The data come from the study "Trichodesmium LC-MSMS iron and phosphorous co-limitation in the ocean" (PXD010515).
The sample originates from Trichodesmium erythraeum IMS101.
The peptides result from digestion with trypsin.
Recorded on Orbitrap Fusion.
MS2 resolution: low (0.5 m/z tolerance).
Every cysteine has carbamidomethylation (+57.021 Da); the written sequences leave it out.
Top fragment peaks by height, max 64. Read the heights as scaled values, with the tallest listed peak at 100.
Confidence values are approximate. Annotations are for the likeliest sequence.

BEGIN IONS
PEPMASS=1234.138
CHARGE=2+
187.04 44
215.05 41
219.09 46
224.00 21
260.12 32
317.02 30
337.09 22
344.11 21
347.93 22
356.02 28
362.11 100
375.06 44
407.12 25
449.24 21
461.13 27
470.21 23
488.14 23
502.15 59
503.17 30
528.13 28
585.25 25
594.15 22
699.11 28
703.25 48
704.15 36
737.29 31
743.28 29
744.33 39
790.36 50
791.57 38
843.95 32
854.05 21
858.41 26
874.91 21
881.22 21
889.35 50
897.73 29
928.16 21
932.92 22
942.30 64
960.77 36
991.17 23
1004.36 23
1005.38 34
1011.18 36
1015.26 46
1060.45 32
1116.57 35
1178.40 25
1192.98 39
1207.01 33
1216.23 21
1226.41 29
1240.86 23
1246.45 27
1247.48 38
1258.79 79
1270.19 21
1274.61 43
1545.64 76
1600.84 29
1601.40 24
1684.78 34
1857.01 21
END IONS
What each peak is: 260.12 = y(2) +LK, 375.06 = y(3) +D, 503.17 = y(4) +Q, 703.25 = y(6) +SL, 790.36 = y(7) +S, 889.35 = y(8) +V, 1004.36 = y(9) +D, 1246.45 = y(11) +EI, 1600.84 = y(15), 874.91 = y(16)++ +M[Oxidation], 960.77 = y(18)++ +AT, 215.05 = b(2) +TI, 362.11 = b(3) +F, 461.13 = b(4) +V, 344.11 = b(3)-H2O, 187.04 = a(2)
Call: TIFVSATM[Oxidation]GPSIEIDVSSLQDLK (prob. 99%)
Formula: C108H179N25O38S | Bond coverage: 14 of 22 | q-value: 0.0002 | From protein: Large ribosomal subunit protein uL1 (rplA, Q119S7) | Neutral mass: 2466.261 Da | Order taken from the database: T1-I2, A6-T7, G9-I12, E13-I14, S18-L19, L22-K23